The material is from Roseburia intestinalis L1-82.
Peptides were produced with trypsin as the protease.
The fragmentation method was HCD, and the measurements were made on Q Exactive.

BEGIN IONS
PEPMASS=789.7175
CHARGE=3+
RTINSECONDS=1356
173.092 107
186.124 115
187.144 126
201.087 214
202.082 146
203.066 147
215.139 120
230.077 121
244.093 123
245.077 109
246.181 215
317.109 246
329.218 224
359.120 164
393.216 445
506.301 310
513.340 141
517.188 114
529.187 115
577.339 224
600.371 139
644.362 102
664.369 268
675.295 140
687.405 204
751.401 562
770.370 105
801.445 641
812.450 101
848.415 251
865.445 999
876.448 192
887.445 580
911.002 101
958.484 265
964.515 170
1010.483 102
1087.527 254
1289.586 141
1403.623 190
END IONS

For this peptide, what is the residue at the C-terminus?
Lysine, K.

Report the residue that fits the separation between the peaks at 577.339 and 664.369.
Difference 87.030, in line with serine (S) (residue mass 87.032).

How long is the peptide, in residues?
23 amino acid residues.

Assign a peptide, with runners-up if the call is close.
GGEDSTKIVAESDNVNSSAIM[+15.9949]VK
Probability: 99%
Runners-up: none

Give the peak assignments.
173.092 → int AE-CO
201.087 → int AE
202.082 → int NS
203.066 → int DS
230.077 → int DN
244.093 → b3+
245.077 → int ED
246.181 → y2+
317.109 → int SDN
329.218 → y3-CH4SO+
359.120 → b4+
393.216 → y3+
506.301 → y4+
513.340 → y5-CH4SO+
529.187 → b6-H2O+
577.339 → y5+
600.371 → y6-CH4SO+
664.369 → y6+
675.295 → b7+
687.405 → y7-CH4SO+
751.401 → y7+
770.370 → b8-H2O+
801.445 → y8-CH4SO+
848.415 → y8-NH3+
865.445 → y8+
887.445 → b9+
958.484 → b10+
964.515 → y9+
1087.527 → b11+
1289.586 → b13+
1403.623 → b14+

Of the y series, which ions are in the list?
y2, y3, y4, y5, y6, y7, y8 and y9.

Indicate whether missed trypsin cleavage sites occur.
1: after K7.

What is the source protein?
ABC transporter, substrate-binding protein, family 3 (RIL182_00217, C7GCP2), residues 224 to 246.